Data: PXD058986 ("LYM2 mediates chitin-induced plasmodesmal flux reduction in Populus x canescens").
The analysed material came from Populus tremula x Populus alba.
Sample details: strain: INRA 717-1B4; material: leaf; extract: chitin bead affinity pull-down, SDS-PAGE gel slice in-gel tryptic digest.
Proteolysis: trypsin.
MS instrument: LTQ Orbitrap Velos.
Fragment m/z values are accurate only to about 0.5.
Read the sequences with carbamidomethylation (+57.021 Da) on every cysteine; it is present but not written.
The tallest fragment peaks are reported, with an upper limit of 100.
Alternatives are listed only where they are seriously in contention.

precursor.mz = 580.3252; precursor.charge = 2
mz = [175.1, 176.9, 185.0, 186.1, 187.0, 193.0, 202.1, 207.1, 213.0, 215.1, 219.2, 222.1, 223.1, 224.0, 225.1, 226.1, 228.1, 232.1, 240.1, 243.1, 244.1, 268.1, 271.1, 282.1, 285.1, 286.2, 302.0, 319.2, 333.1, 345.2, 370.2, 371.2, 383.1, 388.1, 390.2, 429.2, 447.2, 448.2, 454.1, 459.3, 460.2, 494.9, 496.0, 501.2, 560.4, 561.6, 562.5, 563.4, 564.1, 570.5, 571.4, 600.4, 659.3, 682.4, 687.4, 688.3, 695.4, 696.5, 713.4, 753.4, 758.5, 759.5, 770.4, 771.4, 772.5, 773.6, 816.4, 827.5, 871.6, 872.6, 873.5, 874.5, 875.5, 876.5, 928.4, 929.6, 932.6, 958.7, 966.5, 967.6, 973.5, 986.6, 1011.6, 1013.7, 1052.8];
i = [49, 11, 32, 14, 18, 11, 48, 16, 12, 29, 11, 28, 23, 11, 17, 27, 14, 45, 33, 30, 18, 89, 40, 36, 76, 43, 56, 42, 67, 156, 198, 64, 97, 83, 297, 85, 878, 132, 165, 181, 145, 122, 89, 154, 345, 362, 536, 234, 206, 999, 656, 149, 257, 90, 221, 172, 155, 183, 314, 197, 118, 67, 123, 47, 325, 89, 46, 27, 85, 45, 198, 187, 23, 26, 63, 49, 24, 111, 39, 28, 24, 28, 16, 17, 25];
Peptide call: NSSVLVLGGTGR
P(correct): 0.99
Competing matches: none
Mods: none; Theoretical neutral mass: 1158.6357 Da; Share of listed intensity explained: 43%; Bonds covered: 10 of 11; Precursor neutral mass: 1158.636 Da; Stretches of unproven order: N1-S2
Fragment annotation:
175.1	y1
185.0	b2-17
202.1	b2
215.1	y2-17
232.1	y2
271.1	b3-18
333.1	y3
370.2	b4-18
388.1	b4
390.2	y4
429.2	y5-18
447.2	y5
448.2	y5 13C
501.2	b5
560.4	y6
600.4	b6
659.3	y7
695.4	b7-18
696.5	b7-17
713.4	b7
753.4	b8-17
770.4	b8
771.4	b8 13C
772.5	y8
773.6	y8 13C
827.5	b9
871.6	y9
872.6	y9 13C
928.4	b10
958.7	y10